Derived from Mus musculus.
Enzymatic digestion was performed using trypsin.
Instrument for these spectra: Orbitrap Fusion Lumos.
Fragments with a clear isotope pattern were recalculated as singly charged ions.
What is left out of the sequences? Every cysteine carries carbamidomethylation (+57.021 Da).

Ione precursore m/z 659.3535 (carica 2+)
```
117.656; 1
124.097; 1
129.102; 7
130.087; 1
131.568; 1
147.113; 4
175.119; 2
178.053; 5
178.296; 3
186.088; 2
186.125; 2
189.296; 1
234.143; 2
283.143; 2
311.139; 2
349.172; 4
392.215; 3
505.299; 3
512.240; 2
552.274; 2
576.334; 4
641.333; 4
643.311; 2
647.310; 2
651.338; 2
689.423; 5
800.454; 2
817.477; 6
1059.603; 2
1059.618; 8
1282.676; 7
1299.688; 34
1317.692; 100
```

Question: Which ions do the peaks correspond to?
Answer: 147.113: y1, 234.143: y2, 392.215: y4, 505.299: y5, 576.334: y6, 689.423: y7, 817.477: y8, 1059.618: y10, 129.102: y1-H2O, 130.087: y1-NH3, 800.454: y8-NH3

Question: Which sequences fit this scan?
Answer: EENKQIALGTSK
Reliability: confident, 99%
Alternative assignments: none

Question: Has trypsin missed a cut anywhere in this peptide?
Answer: 1: after K4.

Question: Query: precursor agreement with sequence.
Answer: Calc. m/z 659.3541, error -0.9 ppm.

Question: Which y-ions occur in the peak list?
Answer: y1, y2, y4, y5, y6, y7, y8 and y10.